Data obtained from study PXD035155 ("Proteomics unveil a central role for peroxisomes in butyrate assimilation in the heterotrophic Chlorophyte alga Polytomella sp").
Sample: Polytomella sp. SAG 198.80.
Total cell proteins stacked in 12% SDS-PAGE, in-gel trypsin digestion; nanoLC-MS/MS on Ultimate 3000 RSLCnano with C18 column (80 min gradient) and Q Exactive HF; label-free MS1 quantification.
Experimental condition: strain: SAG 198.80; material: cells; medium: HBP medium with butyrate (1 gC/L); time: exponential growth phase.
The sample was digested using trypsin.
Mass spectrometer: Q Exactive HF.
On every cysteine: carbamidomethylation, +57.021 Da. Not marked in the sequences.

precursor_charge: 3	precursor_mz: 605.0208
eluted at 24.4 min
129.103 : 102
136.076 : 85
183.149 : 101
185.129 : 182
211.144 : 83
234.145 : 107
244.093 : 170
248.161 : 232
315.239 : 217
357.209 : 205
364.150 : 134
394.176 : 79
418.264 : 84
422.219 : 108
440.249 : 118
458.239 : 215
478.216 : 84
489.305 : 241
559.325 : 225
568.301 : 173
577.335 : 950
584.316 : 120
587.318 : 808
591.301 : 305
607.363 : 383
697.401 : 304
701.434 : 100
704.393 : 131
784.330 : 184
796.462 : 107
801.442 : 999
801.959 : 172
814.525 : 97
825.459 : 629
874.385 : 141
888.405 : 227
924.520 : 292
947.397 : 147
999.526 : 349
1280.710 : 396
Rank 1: LPPPKPLAPTPIIEDSK 99%
Formula: C85H141N19O24; Matched intensity: 48%; Bonds covered: 8 of 16; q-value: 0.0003; Source protein: Uncharacterized protein (PPAR00522_LOCUS20353, A0A7S0YP76); Protein positions: 107-123; Observed mass: 1812.041 Da
Assignments:
129.103 : 102 [y1-H2O]
136.076 : 85 [unknown]
183.149 : 101 [a2]
185.129 : 182 [unknown]
211.144 : 83 [b2]
234.145 : 107 [y2]
244.093 : 170 [unknown]
248.161 : 232 [unknown]
315.239 : 217 [unknown]
357.209 : 205 [unknown]
364.150 : 134 [unknown]
394.176 : 79 [unknown]
418.264 : 84 [unknown]
422.219 : 108 [unknown]
440.249 : 118 [unknown]
458.239 : 215 [unknown]
478.216 : 84 [y4]
489.305 : 241 [unknown]
559.325 : 225 [unknown]
568.301 : 173 [internal PIIED]
577.335 : 950 [internal PLAPTP]
584.316 : 120 [unknown]
587.318 : 808 [unknown]
591.301 : 305 [y5]
607.363 : 383 [unknown]
697.401 : 304 [unknown]
701.434 : 100 [unknown]
704.393 : 131 [y6]
784.330 : 184 [unknown]
796.462 : 107 [unknown]
801.442 : 999 [y7]
801.959 : 172 [y15(2+)]
814.525 : 97 [b8]
825.459 : 629 [b16-NH3(2+)]
874.385 : 141 [unknown]
888.405 : 227 [unknown]
924.520 : 292 [unknown]
947.397 : 147 [unknown]
999.526 : 349 [y9]
1280.710 : 396 [y12]